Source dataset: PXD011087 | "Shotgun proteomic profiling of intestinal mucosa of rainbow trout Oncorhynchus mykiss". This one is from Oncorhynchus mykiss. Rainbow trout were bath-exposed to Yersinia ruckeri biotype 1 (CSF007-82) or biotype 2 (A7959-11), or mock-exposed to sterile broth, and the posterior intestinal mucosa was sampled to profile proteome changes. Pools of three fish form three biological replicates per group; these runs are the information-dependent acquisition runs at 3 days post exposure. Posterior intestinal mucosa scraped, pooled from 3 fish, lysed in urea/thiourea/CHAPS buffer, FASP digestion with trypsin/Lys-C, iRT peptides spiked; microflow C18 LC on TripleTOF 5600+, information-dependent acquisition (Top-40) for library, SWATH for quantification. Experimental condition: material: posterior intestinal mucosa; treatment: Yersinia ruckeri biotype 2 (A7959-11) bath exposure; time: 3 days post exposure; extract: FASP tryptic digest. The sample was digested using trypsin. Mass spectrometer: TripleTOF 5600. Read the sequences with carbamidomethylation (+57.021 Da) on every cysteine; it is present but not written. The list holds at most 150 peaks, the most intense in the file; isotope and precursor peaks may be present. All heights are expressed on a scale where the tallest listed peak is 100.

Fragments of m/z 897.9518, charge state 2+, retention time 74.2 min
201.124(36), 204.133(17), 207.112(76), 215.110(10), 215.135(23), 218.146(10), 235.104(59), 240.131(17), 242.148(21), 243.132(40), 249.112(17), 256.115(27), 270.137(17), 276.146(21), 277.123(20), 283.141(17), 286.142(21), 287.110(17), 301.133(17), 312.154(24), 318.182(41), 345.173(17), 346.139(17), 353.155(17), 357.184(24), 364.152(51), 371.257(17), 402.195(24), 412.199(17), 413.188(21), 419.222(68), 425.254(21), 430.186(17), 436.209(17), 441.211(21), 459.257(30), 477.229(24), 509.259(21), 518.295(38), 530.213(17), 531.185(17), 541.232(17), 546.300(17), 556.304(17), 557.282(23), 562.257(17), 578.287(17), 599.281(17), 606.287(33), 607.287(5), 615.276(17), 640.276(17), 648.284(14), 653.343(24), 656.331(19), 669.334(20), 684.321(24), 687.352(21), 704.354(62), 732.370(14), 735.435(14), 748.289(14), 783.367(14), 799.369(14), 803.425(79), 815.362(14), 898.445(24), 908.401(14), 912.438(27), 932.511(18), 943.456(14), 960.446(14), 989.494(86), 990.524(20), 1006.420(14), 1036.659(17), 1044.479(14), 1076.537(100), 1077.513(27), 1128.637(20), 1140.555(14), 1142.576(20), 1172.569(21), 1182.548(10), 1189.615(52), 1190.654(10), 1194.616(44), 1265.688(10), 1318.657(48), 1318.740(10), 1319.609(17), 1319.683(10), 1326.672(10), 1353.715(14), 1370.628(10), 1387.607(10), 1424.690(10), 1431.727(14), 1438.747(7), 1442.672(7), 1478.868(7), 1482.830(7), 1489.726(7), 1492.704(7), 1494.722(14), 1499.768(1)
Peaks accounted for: [(204.133, "y2"), (318.182, "y3"), (419.222, "y4"), (518.295, "y5"), (704.354, "y7"), (803.425, "y8"), (989.494, "y9"), (1076.537, "y10"), (1189.615, "y11"), (1318.657, "y12"), (1431.727, "y13"), (235.104, "b2"), (364.152, "b3"), (477.229, "b4"), (606.287, "b5"), (402.195, "y4-NH3"), (1172.569, "y11-NH3"), (346.139, "b3-H2O"), (207.112, "a2"), (607.287, "b5 M+1")]
Possible sequences:
#1 SFELELSWVGEVTNGK [very strong, 99%]
Modified residues: none | Order not shown by the fragments: S1-F2, G10-E11, G15-K16